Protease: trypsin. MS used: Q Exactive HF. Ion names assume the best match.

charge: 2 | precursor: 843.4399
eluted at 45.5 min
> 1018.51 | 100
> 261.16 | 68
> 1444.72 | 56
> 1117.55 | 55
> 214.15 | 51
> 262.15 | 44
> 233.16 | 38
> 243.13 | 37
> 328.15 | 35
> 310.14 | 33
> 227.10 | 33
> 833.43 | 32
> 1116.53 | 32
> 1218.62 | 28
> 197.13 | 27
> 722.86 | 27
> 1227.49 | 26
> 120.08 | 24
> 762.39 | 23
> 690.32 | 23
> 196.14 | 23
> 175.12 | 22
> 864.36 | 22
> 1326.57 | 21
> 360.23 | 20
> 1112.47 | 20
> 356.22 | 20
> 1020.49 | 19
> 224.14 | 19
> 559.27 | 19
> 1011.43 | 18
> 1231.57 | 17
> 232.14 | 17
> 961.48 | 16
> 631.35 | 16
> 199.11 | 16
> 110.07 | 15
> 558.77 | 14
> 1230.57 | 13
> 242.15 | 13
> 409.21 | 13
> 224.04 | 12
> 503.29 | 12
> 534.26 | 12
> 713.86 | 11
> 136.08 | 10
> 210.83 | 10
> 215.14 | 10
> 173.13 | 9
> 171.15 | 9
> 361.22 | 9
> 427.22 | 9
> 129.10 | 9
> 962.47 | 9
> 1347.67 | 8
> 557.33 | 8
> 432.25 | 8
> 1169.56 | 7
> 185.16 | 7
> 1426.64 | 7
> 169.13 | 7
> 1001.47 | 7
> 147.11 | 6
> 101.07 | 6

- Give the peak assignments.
  175.12 -> y1 +R; 262.15 -> y2 +S; 361.22 -> y3 +V; 432.25 -> y4 +A; 503.29 -> y5 +A; 631.35 -> y6 +Q; 762.39 -> y7 +M; 833.43 -> y8 +A; 961.48 -> y9 +Q; 1018.51 -> y10 +G; 1218.62 -> y12 +TV; 1347.67 -> y13 +E; 1444.72 -> y14 +P; 722.86 -> y14++; 242.15 -> b2 +QL; 713.86 -> y14-H2O++; 224.14 -> b2-H2O; 101.07 -> a1; 214.15 -> a2; 310.14 -> internal PET-H2O; 328.15 -> internal PET; 427.22 -> internal PETV

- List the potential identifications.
  * QLPETVGQAMQAAVSR (0.90)

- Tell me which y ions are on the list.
  y1, y2, y3, y4, y5, y6, y7, y8, y9, y10, y12, y13 and y14.

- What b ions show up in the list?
  b2.

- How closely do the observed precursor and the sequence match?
  Error in ppm: +5.1 (calculated m/z 843.4356).

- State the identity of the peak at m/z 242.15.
  The annotation at m/z 242.15 is b2, which stands for the first 2 residues (QL), charge 1+.